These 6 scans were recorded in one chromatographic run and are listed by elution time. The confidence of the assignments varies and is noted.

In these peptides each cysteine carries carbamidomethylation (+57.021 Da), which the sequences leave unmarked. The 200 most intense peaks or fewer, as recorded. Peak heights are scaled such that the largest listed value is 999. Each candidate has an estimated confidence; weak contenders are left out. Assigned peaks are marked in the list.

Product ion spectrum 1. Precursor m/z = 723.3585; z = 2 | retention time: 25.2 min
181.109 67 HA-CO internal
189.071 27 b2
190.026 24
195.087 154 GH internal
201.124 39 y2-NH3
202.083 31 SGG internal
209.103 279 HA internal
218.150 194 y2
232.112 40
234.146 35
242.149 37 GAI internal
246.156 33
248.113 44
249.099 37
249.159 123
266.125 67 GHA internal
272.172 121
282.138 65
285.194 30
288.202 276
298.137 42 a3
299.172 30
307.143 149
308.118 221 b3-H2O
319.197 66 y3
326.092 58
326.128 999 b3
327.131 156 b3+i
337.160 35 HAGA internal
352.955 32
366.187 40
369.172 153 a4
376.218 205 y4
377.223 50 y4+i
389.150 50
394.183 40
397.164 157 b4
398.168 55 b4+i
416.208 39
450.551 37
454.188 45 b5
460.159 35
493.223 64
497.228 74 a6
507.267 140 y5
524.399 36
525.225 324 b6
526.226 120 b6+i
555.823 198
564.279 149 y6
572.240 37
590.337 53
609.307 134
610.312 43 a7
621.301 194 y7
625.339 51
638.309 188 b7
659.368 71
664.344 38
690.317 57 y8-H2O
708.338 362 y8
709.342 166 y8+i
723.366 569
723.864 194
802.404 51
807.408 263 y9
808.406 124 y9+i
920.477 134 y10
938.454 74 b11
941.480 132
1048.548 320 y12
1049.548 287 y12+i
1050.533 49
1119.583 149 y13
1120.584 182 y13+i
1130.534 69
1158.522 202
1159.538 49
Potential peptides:
  MGHAGAIVSGGMGTAK via the M+1 peak, high, 99%
Calculated monoisotopic mass: 1443.6963 Da
Matched intensity: 66%
Order not shown by the fragments: M1-G2, A15-K16

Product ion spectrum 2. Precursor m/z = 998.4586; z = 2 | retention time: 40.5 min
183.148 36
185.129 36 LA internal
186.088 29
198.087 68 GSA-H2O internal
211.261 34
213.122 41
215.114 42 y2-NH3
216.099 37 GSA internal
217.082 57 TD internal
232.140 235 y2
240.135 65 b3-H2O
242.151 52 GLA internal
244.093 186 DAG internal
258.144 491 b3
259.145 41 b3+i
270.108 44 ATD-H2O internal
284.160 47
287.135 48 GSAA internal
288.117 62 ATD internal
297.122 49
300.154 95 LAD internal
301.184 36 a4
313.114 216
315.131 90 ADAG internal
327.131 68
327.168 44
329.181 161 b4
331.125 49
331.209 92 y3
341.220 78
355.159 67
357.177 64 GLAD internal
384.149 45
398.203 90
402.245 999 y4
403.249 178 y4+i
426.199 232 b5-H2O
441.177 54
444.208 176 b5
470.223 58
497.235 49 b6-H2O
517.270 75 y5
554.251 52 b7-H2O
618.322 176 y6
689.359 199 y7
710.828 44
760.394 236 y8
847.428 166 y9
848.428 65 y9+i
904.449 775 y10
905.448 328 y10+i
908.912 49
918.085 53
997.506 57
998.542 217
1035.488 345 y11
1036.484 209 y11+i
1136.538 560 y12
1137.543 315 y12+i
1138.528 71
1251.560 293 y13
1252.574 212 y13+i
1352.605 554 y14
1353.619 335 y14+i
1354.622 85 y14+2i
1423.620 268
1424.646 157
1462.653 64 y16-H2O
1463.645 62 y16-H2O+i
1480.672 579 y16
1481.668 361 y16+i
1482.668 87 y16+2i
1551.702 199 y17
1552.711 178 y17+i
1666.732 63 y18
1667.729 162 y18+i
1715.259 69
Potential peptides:
  SGLADAGATDTMGSAATDAVGR via the M+1 peak, high, 99%
Calculated monoisotopic mass: 1993.9011 Da
Matched intensity: 84%
Order not shown by the fragments: S1-L3, G7-A8, G21-R22

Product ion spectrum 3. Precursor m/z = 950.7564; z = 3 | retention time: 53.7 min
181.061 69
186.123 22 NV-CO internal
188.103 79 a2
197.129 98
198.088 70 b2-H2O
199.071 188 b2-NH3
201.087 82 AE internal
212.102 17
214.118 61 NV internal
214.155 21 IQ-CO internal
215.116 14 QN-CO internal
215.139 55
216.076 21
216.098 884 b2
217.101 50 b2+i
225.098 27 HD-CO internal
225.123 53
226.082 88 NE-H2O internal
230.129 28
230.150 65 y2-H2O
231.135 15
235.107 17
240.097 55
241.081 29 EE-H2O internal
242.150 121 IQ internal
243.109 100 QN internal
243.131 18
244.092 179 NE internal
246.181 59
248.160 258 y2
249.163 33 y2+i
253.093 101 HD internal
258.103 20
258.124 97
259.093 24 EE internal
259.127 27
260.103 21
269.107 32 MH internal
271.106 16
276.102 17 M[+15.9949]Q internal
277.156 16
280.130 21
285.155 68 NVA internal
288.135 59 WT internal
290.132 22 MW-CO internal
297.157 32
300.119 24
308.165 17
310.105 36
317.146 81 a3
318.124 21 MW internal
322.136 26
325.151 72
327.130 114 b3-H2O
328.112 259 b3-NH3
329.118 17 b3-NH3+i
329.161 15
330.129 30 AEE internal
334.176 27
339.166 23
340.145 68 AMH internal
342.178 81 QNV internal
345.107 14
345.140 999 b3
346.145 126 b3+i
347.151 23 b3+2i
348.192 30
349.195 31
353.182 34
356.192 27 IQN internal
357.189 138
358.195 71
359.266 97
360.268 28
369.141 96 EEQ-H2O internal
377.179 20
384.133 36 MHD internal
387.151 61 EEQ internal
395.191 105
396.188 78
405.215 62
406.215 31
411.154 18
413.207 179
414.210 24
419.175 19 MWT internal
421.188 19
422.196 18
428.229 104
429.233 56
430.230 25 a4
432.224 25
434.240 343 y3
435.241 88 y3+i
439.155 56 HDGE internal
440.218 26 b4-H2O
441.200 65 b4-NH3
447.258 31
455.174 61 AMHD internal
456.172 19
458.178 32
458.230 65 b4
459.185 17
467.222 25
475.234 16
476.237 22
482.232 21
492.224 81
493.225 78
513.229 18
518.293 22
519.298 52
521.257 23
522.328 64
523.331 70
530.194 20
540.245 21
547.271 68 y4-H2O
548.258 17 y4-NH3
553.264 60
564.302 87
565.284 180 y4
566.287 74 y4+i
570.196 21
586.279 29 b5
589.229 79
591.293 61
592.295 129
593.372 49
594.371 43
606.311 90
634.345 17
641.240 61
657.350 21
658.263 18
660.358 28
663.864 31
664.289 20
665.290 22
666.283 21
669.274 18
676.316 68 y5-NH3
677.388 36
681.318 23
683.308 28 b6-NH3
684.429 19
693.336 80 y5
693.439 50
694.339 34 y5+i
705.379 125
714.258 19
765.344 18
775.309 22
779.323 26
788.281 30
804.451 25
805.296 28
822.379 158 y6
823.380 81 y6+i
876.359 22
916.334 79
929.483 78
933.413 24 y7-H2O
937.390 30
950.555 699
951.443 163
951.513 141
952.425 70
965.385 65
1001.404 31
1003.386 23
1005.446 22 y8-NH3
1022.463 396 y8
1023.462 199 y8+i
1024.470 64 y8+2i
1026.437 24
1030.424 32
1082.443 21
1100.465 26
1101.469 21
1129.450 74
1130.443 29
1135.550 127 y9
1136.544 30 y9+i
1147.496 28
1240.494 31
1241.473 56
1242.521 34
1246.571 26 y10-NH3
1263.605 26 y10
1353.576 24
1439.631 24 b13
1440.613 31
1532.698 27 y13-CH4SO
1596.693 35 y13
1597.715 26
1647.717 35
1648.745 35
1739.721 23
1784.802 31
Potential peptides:
  TNEIQNVAMHDGEM[+15.9949]QIAEEQMWTK via the M+1 peak, low, 60%
  TNEIQN[+0.9840]VAMHDGEM[+15.9949]QIAEEQMWTK, very low, 30%
  TNEIQNVAM[+15.9949]HDGEMQIAEEQMWTK via the M+1 peak, very low, 10%

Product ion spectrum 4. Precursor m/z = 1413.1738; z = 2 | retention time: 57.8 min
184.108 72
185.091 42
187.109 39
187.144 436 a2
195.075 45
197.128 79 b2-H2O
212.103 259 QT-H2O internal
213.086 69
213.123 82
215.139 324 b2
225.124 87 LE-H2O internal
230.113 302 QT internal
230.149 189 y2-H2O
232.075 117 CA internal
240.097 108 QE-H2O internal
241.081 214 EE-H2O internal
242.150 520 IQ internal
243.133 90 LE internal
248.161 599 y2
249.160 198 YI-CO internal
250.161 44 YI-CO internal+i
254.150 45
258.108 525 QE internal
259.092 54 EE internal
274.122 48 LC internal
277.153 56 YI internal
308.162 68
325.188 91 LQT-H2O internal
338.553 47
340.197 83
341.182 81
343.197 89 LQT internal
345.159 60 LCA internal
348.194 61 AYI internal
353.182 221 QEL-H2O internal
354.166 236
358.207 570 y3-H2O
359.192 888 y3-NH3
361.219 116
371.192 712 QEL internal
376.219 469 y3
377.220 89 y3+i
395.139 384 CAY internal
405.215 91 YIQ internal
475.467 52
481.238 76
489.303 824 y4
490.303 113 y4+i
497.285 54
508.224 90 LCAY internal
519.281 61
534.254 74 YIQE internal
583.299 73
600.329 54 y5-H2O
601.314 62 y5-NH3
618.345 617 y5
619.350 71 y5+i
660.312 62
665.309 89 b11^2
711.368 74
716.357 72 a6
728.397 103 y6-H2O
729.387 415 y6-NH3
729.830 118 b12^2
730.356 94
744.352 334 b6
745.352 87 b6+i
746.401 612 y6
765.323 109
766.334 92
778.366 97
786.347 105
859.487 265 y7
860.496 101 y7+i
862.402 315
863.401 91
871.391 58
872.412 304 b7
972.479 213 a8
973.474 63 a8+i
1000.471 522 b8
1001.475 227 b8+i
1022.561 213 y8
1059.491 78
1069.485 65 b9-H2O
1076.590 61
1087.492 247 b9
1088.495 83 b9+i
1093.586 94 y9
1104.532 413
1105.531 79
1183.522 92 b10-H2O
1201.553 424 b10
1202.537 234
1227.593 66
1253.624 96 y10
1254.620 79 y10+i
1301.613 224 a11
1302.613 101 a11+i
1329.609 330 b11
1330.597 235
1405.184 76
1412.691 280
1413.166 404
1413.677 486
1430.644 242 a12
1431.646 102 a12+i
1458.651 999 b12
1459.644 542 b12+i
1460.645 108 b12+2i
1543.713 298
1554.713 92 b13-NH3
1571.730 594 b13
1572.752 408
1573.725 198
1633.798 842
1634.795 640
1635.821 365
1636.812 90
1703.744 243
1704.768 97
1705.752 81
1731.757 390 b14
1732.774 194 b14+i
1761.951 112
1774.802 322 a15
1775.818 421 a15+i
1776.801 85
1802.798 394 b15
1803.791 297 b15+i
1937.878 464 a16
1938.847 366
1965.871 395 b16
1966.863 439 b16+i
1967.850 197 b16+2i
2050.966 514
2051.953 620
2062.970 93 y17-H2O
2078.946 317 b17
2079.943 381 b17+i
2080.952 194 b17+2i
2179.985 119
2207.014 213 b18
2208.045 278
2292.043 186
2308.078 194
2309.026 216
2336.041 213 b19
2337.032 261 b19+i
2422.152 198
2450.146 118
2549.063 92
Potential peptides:
  TLEEDRQQSNQELCAYIQELQTK via the M+1 peak, high, 99%
Calculated monoisotopic mass: 2823.3345 Da
Matched intensity: 68%
Order not shown by the fragments: T1-L2, E3-R6, T22-K23

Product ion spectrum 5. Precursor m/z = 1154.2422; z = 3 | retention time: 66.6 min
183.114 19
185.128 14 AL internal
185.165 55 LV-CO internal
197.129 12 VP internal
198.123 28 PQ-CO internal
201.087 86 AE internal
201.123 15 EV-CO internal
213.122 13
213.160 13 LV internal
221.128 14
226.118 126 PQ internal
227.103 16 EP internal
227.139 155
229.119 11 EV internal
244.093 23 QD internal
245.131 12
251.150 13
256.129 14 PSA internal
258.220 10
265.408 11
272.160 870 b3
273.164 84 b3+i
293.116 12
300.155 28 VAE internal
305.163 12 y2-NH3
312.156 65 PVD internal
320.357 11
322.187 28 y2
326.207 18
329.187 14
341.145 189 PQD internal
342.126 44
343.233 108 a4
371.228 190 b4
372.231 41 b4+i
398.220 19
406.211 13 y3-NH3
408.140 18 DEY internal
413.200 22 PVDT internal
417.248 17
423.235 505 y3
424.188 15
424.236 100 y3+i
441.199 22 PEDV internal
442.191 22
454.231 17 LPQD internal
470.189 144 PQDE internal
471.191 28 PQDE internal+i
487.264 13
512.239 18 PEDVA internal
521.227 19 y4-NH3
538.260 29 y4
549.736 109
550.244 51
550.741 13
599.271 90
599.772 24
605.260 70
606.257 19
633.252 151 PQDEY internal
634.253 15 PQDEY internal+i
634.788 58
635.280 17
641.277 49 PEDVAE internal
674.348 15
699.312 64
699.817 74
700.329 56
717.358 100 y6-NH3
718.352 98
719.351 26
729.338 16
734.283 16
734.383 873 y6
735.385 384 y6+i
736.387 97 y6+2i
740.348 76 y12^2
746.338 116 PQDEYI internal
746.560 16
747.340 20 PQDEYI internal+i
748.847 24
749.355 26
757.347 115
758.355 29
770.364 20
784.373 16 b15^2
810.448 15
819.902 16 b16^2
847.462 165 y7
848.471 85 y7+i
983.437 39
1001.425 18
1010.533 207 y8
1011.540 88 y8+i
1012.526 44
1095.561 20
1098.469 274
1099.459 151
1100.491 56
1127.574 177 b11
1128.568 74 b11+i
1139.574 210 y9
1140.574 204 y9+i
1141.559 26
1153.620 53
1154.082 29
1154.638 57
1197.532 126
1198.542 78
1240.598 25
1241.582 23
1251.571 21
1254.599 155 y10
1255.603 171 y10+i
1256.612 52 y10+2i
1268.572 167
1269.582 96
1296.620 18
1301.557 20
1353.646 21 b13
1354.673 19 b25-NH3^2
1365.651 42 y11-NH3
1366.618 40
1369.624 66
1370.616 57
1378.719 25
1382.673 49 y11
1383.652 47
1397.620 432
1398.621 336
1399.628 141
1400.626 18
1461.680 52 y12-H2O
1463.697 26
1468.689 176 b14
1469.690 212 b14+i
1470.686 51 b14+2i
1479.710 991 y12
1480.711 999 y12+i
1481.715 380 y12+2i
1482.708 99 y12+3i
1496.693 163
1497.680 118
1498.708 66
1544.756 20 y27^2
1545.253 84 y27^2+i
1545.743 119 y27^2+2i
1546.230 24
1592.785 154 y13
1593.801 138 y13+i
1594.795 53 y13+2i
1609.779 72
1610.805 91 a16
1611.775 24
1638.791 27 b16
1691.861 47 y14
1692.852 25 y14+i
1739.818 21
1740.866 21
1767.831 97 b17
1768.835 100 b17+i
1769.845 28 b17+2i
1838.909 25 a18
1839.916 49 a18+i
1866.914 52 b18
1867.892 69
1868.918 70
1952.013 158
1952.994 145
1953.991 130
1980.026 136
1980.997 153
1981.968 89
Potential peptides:
  SALVPSASREEPEDVAEVLPQDEYIPVDTFR via the M+2 peak, high, 99%
Calculated monoisotopic mass: 3457.6889 Da
Matched intensity: 66%
Order not shown by the fragments: S1-L3, P5-E11, P12-E13, P26-V27, F30-R31

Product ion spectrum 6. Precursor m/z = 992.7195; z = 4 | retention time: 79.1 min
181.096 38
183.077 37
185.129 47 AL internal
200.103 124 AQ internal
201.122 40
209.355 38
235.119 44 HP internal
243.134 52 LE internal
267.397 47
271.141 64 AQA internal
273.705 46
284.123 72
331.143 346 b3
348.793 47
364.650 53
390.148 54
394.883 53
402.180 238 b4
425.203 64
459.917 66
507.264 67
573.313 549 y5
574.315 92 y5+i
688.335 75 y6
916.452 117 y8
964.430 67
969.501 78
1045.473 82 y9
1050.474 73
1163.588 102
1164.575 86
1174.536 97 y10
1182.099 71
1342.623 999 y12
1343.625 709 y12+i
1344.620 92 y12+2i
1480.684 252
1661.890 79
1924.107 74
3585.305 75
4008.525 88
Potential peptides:
  MAQALEMFGPTEDALHQAGIEFVHPAEEVEDGNLNR via the M+2 peak, low, 60%

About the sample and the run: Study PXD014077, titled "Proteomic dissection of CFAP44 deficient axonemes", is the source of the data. Origin (species): Leishmania mexicana MHOM/GT/2001/U1103. Recorded for this sample: strain: MHOM/GT/2001/U1103 Cas9 T7; material: flagellar skeletons (axonemes) of promastigotes; genotype: parental (Cas9 T7); extract: detergent- and salt-insoluble flagellar skeleton fraction. Proteolytic enzyme: trypsin. Spectra were recorded on Q Exactive using HCD fragmentation.